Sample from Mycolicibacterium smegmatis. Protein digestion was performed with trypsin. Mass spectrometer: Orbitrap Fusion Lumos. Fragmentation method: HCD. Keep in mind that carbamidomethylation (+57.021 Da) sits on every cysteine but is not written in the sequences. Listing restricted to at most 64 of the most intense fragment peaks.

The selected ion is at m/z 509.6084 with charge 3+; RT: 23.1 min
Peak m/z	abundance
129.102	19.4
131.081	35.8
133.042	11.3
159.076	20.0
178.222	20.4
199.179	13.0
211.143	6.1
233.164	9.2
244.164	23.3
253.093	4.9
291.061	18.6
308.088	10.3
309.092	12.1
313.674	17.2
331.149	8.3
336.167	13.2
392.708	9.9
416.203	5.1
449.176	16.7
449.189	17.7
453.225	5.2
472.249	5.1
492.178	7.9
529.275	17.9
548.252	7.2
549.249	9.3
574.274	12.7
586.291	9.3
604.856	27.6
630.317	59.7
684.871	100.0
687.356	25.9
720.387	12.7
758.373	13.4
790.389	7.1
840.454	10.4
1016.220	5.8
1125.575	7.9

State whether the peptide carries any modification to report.
Modifications to report: none.

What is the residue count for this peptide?
Its length is 14 residues.

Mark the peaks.
244.164 y2 +PK, 472.249 y4 +NN, 529.275 y5 +G, 630.317 y6 +T, 840.454 y8 +PI, 604.856 y11^2+ +VRI, 684.871 y12^2+ +C, 720.387 y13^2+ +A, 159.076 b2 +SA, 574.274 b5 +CVR, 687.356 b6 +I, 392.708 b7^2+ +P, 129.102 y1-H2O, 131.081 a2, 211.143 int. IP, 416.203 int. CVR, 133.042 immonium C(cam)

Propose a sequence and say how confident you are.
SACVRIPITGNNPK
Estimated probability: 99%

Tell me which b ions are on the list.
b2, b5, b6 and b7.

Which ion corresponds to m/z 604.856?
The ion at m/z 604.856 is y11^2+, corresponding to the last 11 residues (VRIPITGNNPK), charge 2+.

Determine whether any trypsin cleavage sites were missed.
Yes, 1: after R5.

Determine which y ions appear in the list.
y2, y4, y5, y6, y8, y11, y12 and y13.